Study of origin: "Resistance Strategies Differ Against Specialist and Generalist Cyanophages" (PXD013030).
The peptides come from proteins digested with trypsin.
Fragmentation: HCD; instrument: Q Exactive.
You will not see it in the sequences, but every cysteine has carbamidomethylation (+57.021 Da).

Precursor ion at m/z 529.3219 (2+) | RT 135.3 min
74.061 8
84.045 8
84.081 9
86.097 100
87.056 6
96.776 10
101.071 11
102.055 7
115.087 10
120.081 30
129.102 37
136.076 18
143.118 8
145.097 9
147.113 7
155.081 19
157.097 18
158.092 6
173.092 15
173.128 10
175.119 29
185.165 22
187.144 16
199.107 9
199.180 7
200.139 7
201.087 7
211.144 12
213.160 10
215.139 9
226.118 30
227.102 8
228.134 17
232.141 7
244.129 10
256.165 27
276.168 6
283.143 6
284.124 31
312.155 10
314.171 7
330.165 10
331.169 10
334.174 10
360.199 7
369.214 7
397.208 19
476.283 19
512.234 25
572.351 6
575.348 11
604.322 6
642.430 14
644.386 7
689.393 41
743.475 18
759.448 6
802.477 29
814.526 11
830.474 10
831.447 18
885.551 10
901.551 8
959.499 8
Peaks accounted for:
175.119 y1
276.168 y2
476.283 y4
575.348 y5
689.393 y6
802.477 y7
901.551 y8
157.097 b2
256.165 b3
158.092 y1-NH3
129.102 a2
74.061 immonium T
86.097 immonium L/I
87.056 immonium N
Interpretation: GVVLNVSLTR (0.99)
Elemental formula: C46H84N14O14 | Precursor error: +0.1 ppm | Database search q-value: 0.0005 | Stretches of unproven order: G1-V2, S7-L8